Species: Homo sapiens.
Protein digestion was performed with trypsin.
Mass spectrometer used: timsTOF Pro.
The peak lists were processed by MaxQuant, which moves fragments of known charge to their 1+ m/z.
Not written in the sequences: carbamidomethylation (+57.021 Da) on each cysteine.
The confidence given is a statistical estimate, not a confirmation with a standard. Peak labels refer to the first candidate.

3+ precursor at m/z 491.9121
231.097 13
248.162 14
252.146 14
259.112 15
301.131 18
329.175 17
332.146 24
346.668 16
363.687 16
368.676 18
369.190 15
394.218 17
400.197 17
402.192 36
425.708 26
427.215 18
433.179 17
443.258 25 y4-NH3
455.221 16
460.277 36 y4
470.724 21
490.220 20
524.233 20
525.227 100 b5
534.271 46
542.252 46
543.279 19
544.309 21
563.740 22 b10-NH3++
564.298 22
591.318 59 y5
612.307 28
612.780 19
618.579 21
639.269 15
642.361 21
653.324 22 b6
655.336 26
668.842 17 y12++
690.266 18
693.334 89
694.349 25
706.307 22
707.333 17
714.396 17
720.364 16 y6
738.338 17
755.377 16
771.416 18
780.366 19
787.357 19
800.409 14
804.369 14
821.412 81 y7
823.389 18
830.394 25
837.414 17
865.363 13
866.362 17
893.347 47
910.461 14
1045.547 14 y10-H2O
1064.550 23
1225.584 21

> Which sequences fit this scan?
HICGGKTEMEIAK [almost certain]